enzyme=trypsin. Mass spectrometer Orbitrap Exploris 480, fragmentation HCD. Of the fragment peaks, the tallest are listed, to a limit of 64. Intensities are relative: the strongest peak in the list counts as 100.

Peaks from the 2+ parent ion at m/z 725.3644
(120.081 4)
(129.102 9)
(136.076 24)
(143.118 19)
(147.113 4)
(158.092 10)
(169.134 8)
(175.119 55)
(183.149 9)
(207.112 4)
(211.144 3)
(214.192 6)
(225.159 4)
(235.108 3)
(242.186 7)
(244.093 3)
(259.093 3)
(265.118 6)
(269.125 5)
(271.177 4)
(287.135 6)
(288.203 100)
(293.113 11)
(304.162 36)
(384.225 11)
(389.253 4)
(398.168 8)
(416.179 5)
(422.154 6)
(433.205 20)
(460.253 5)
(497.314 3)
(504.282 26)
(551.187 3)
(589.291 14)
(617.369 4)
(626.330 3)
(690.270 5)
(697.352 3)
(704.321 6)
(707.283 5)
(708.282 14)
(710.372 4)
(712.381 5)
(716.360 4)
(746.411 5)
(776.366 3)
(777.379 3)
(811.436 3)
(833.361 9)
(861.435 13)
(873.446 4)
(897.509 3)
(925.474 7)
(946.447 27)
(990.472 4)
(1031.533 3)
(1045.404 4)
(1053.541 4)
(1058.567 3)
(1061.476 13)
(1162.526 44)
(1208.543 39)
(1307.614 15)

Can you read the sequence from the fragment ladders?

Precursor m/z 725.3644, charge 2+, neutral mass 1448.714 Da.

y fragments, read from the C-terminus, starting with one water and one proton (19.018):
y1 175.119: +156.101 = R
y2 288.203: +113.084 = L/I
y4 460.253: +172.050 = a mass that would fit D + G
y5 589.291: +129.038 = E
y6 704.321: +115.030 = D
y7 833.361: +129.040 = E
y8 946.447: +113.086 = L/I
y9 1061.476: +115.029 = D
y10 1208.543: +147.067 = F
y11 1307.614: +99.071 = V
Taking the last y ion from MH+ leaves 142.11 = K(+14.02)

In the b series, reading runs from the N-terminus and begins at a proton (1.007):
b2 242.186: +241.179 = a mass that would fit K + L/I
b3 389.253: +147.067 = F
b4 504.282: +115.029 = D
b5 617.369: +113.087 = L/I
b6 746.411: +129.042 = E
b7 861.435: +115.024 = D
b8 990.472: +129.037 = E
b10 1162.526: +172.054 = a mass that would fit D + G
Last b -> MH+ - H2O (whole peptide): 269.18 = a mass that would fit L/I + R

What the steps support is K(me)VFDLEDE[172.054]LR; they leave the rest open. Mass does not tell L from I, so L stands for either.

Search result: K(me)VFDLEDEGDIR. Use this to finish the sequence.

GD weighs 172.048, for the gap of 172.054.
Peptide mass: 1448.715 Da (calculated).

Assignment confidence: 90%
Marked peaks: 120.08 -> immonium F | 158.09 -> y1-NH3 | 175.12 -> y1 | 214.19 -> a2 | 225.16 -> b2-NH3 | 242.19 -> b2 | 271.18 -> y2-NH3 | 288.20 -> y2 | 389.25 -> b3 | 460.25 -> y4 | 504.28 -> b4 | 589.29 -> y5 | 617.37 -> b5 | 704.32 -> y6 | 716.36 -> prec-H2O 2+ | 746.41 -> b6 | 833.36 -> y7 | 861.44 -> b7 | 946.45 -> y8 | 990.47 -> b8 | 1061.48 -> y9 | 1162.53 -> b10 | 1208.54 -> y10 | 1307.61 -> y11